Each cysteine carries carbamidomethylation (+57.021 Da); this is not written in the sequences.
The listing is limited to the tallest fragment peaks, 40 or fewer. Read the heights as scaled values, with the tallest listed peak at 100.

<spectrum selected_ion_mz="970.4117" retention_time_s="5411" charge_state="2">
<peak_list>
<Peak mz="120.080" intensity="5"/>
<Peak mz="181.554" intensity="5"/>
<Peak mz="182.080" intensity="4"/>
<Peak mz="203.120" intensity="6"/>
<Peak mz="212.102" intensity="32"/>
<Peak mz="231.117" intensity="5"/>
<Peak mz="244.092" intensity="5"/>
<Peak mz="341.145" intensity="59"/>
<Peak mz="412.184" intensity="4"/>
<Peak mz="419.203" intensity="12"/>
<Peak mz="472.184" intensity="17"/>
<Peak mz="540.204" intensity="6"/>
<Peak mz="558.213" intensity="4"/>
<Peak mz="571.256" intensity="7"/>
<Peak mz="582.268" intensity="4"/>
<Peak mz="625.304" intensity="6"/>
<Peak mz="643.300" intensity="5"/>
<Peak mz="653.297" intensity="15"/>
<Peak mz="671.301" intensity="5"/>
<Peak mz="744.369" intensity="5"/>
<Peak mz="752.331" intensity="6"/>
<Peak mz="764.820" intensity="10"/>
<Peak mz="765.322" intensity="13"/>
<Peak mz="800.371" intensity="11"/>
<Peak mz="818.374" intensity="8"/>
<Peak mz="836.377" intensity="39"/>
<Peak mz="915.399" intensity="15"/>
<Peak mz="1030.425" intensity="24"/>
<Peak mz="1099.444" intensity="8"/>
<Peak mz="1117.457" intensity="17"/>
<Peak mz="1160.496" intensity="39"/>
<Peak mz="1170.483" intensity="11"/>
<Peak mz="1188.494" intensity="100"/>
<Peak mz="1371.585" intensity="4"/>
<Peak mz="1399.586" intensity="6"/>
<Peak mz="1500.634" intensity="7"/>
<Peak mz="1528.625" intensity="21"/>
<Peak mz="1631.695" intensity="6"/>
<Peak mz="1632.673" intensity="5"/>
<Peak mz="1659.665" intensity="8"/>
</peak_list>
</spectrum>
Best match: RFDYAFDDSAPNEMVY, confident, 99%
Elemental formula: C87H118N20O29S | Mass error: -0.3 ppm | Explained intensity: 85% | Backbone bonds with an ion: 12 of 15 | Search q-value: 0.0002 | Protein: Kinesin-like protein KIF2A (KIF2A, O00139) | Position in protein: 275-290 | Organism: Homo sapiens | Precursor neutral mass: 1938.809 Da
Assigned peaks: 120.080: immonium F, 182.080: y1, 203.120: internal-MV-28, 212.102: internal-PN, 231.117: internal-MV, 244.092: internal-NE, 341.145: internal-PNE, 412.184: y3, 419.203: b3, 472.184: internal-PNEM, 571.256: internal-PNEMV, 582.268: b4, 625.304: a5, 653.297: b5, 752.331: y6, 764.820: b13(2+), 765.322: b13(2+) isotope, 800.371: b6, 915.399: b7, 1030.425: b8, 1099.444: b9-18, 1117.457: b9, 1160.496: a10, 1170.483: b10-18, 1188.494: b10, 1371.585: a12, 1399.586: b12, 1500.634: a13, 1528.625: b13, 1659.665: b14

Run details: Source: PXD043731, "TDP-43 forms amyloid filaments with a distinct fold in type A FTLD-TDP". The sample was sourced from Homo sapiens. Proteolysis: chymotrypsin. Instrument: Orbitrap Eclipse, HCD.